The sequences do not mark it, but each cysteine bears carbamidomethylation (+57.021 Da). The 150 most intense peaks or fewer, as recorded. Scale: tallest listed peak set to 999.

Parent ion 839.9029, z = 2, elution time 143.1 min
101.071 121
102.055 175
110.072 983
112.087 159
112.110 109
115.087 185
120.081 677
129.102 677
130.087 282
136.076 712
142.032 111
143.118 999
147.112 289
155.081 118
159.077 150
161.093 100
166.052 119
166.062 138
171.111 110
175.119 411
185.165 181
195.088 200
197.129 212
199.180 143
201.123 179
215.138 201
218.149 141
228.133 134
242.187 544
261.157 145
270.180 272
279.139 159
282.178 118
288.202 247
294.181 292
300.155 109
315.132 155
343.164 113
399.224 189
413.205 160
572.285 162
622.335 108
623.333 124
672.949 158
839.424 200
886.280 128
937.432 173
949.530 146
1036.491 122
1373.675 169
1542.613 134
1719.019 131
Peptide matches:
  HGGNLGQEGSVAFMFK (0.90)
Elemental formula: C74H111N21O22S
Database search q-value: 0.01
Protein's organism: Bordetella bronchiseptica
Interpreted peaks: immonium Q at 101.071; immonium E at 102.055; immonium H at 110.072; immonium F at 120.081; y1-H2O at 129.102; y1-NH3 at 130.087; y1 at 147.112; b2 at 195.088; y2 at 294.181; internal-GQE at 315.132; y4 at 572.285; b11 at 1036.491

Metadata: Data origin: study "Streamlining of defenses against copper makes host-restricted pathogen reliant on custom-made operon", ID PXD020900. Organism of origin: Bordetella bronchiseptica. Conditions of this sample: material: cells; medium: Stainer-Scholte medium. The peptides come from proteins digested with trypsin. Analysis was carried out on Q Exactive.